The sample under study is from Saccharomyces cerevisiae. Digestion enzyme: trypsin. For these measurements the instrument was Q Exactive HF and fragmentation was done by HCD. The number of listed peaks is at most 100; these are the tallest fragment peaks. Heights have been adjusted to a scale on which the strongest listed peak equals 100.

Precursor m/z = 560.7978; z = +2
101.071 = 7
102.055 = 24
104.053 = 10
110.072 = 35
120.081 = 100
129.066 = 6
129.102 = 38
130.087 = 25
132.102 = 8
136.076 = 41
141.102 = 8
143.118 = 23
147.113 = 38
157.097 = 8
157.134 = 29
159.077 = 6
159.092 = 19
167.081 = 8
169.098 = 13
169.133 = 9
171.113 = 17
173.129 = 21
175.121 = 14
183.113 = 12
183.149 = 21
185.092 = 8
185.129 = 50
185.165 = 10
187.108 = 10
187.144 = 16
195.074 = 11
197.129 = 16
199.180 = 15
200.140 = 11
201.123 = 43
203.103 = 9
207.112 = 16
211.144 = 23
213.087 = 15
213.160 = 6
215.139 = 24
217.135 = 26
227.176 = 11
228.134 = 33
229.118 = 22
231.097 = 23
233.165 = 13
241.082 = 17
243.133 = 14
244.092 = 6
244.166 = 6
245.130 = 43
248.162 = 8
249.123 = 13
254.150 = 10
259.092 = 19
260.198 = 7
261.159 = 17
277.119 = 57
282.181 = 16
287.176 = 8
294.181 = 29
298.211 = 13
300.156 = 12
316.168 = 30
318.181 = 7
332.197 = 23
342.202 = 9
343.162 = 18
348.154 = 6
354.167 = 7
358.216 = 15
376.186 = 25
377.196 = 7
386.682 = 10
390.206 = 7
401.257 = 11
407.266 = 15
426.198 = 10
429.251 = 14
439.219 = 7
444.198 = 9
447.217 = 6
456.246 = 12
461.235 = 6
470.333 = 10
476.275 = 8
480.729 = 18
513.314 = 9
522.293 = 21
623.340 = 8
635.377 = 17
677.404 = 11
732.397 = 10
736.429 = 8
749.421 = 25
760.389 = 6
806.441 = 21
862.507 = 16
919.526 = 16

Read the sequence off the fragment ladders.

The 2+ precursor at m/z 560.7978 corresponds to a neutral mass of 1119.581 Da.

y series, read from the C-terminus, beginning at water plus a proton (19.018):
y1 147.113: +128.095 = K
y2 294.181: +147.068 = F
y3 407.266: +113.085 = L/I
y4 522.293: +115.027 = D
y5 635.377: +113.084 = L/I
y6 749.421: +114.044 = N
y7 862.507: +113.086 = L/I
Subtract the last y ion from the whole peptide (MH+): 258.08 = a gap consistent with E + E

From these steps alone: <258.08>LNLDLFK. Each L may be isoleucine.

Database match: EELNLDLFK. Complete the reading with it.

Gap 258.08 -> EE (258.085)
Total: 1119.581 Da calculated, 1119.581 Da from the precursor.

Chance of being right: 99%
Matched peaks: a1 = 102.055, imm. F = 120.081, y1-H2O = 129.102, y1-NH3 = 130.087, y1 = 147.113, a2 = 231.097, b2-H2O = 241.082, b2 = 259.092, y2 = 294.181, int LDL = 342.202, int NLD = 343.162, b3-H2O = 354.167, int DLF = 376.186, y3 = 407.266, int LNLD = 456.246, y4 = 522.293, y5 = 635.377, y6-NH3 = 732.397, y6 = 749.421, y7 = 862.507